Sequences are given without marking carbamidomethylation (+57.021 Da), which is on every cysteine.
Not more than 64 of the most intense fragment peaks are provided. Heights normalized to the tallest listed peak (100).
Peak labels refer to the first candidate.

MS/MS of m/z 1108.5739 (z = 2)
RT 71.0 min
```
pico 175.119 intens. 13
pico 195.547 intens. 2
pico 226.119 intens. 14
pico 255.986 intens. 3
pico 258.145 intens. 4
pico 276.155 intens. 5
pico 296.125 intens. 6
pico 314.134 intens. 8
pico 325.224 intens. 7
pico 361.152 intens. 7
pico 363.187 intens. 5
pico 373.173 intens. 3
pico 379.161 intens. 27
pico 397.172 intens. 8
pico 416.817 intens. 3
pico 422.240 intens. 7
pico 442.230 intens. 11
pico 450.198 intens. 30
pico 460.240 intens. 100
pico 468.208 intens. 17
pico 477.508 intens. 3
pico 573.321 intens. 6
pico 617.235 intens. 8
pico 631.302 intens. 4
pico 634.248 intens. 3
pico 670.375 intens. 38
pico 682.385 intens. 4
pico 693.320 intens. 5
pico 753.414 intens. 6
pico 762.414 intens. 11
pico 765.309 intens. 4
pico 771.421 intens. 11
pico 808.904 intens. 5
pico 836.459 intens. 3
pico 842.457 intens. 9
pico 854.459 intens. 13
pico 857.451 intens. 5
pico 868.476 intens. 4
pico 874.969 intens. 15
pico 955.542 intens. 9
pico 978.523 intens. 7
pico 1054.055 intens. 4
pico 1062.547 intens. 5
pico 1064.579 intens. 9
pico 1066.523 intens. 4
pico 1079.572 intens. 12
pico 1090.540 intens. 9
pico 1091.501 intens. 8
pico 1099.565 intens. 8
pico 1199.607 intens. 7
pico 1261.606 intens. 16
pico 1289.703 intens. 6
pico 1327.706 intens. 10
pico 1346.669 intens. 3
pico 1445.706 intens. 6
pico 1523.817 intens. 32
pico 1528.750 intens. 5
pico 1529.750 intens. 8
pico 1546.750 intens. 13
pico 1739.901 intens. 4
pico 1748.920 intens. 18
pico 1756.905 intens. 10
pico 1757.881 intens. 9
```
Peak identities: 276.155 is y(2) +EK; 363.187 is y(3) +S; 460.240 is y(4) +P; 573.321 is y(5) +L; 670.375 is y(6) +P; 771.421 is y(7) +T; 842.457 is y(8) +A; 955.542 is y(9) +I; 1199.607 is y(11) +ED; 1327.706 is y(12) +K; 1523.817 is y(14) +PV; 762.414 is y(14)^2+; 1748.920 is y(16) +PQ; 874.969 is y(16)^2+; 296.125 is b(3) +(-17.03)-QPS; 397.172 is b(4) +T; 468.208 is b(5) +A; 693.320 is b(7) +PQ; 1261.606 is b(12); 631.302 is b(12)^2+; 1445.706 is b(14) +IA; 1546.750 is b(15) +T; 1756.905 is b(17) +PL; 258.145 is y(2)-H2O; 442.230 is y(4)-H2O; 753.414 is y(7)-H2O; 379.161 is b(4)-H2O; 450.198 is b(5)-H2O; 1528.750 is b(15)-H2O; 1529.750 is b(15)-NH3; 1739.901 is b(17)-NH3; 1099.565 is p-H2O^2+; 226.119 is int. PQ; 314.134 is int. PSE; 325.224 is int. PVK; 373.173 is int. KED; 422.240 is int. PQPV
Sequence: (-17.03)-QPSTAPQPVKEDIATPLPSEK (prob. 0.99)
Chemical formula: C98H158N24O34
Theoretical neutral mass: 2215.1372 Da
Precursor mass error: -1.8 ppm
Share of listed intensity explained: 76%
Bond coverage: 14 of 20
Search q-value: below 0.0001
Measured neutral mass: 2215.133 Da
Order not shown by the fragments: Q1-S3, P6-Q7, P8-V9, E11-D12, E20-K21

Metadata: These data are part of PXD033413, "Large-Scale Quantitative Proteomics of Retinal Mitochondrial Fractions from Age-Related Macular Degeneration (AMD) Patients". The sample material stems from Homo sapiens. Experimental condition: material: retinal pigment epithelium, organelle-enriched fraction; clinical group: no AMD (Minnesota Grading System stage 1). Proteolysis was carried out with trypsin. MS instrument: Orbitrap Fusion Lumos.